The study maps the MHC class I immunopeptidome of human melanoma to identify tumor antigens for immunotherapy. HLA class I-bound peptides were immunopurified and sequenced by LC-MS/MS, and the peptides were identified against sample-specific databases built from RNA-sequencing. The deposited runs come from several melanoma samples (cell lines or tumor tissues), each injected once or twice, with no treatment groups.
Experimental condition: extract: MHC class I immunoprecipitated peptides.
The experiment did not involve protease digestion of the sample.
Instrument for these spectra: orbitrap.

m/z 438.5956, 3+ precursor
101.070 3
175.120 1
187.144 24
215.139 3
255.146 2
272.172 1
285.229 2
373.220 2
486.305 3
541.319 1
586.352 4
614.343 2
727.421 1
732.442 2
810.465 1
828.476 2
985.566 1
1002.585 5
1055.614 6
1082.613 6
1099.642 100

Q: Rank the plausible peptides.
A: TLPNRFVITPR 0.99

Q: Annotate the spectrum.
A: 175.120 y1 | 272.172 y2 | 373.220 y3 | 486.305 y4 | 732.442 y6 | 1002.585 y8 | 1099.642 y9 | 215.139 b2 | 828.476 b7 | 255.146 y2-NH3 | 985.566 y8-NH3 | 1082.613 y9-NH3 | 541.319 y9-H2O 2+ | 810.465 b7-H2O | 187.144 a2 | 614.343 internal PNRFV

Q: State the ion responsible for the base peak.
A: The peak at m/z 1099.642 is assigned to y9, which represents the last 9 residues (PNRFVITPR), charge 1+.